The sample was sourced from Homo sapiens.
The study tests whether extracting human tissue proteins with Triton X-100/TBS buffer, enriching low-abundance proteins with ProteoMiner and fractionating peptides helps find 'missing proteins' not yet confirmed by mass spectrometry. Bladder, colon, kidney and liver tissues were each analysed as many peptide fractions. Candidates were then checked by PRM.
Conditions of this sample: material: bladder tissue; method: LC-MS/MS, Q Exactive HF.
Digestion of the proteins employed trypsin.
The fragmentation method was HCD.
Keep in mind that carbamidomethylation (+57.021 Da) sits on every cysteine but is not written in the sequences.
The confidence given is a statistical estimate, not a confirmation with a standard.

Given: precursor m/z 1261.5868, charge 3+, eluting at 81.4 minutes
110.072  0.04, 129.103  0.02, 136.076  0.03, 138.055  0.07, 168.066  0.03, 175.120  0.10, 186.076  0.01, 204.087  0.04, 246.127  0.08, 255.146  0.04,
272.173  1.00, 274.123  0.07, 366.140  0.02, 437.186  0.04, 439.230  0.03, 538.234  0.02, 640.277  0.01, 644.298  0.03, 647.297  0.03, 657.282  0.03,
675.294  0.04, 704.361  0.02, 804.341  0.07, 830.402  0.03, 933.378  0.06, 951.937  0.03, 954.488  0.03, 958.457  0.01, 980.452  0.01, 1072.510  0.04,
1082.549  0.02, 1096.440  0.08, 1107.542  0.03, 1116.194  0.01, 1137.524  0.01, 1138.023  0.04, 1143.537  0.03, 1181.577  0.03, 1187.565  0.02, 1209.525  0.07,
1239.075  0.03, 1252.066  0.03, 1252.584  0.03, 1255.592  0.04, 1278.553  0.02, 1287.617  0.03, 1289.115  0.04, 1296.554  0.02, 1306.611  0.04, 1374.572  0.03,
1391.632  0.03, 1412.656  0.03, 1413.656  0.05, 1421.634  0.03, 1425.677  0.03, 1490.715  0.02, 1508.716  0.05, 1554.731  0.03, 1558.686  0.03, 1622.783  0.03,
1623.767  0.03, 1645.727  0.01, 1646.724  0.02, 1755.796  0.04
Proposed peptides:
1. CLYTHEEYISLVLNSGSGLSHDYANQSVQEDPR picked at isotope +1	75%
2. CLYTHEEYISLVLN(deam)SGSGLSHDYANQSVQEDPR	15%
Source protein: DDB1- and CUL4-associated factor 5 (DCAF5, Q96JK2) | Observed mass: 3781.739 Da (M+1 peak)
Peak labels (best match):
110.072  0.04 [imm(H)], 129.103  0.02 [?], 136.076  0.03 [imm(Y)], 138.055  0.07 [?], 168.066  0.03 [?], 175.120  0.10 [y1], 186.076  0.01 [?], 204.087  0.04 [?], 246.127  0.08 [a2], 255.146  0.04 [y2-NH3],
272.173  1.00 [y2], 274.123  0.07 [b2], 366.140  0.02 [?], 437.186  0.04 [b3], 439.230  0.03 [?], 538.234  0.02 [b4], 640.277  0.01 [?], 644.298  0.03 [y5], 647.297  0.03 [a5], 657.282  0.03 [b5-H2O],
675.294  0.04 [b5], 704.361  0.02 [?], 804.341  0.07 [b6], 830.402  0.03 [y7], 933.378  0.06 [b7], 951.937  0.03 [y17(2+)], 954.488  0.03 [?], 958.457  0.01 [y8], 980.452  0.01 [y18(2+)], 1072.510  0.04 [y9],
1082.549  0.02 [?], 1096.440  0.08 [b8], 1107.542  0.03 [?], 1116.194  0.01 [?], 1137.524  0.01 [y21(2+)], 1138.023  0.04 [y21(2+) iso1], 1143.537  0.03 [y10], 1181.577  0.03 [?], 1187.565  0.02 [?], 1209.525  0.07 [b9],
1239.075  0.03 [?], 1252.066  0.03 [?], 1252.584  0.03 [?], 1255.592  0.04 [precursor-NH3(3+)], 1278.553  0.02 [b10-H2O], 1287.617  0.03 [?], 1289.115  0.04 [?], 1296.554  0.02 [b10], 1306.611  0.04 [y11], 1374.572  0.03 [?],
1391.632  0.03 [b11-H2O], 1412.656  0.03 [b25(2+)], 1413.656  0.05 [?], 1421.634  0.03 [y12], 1425.677  0.03 [?], 1490.715  0.02 [b12-H2O], 1508.716  0.05 [b12], 1554.731  0.03 [?], 1558.686  0.03 [y13], 1622.783  0.03 [y29(2+)],
1623.767  0.03 [?], 1645.727  0.01 [y14], 1646.724  0.02 [y14 iso1], 1755.796  0.04 [b31(2+)]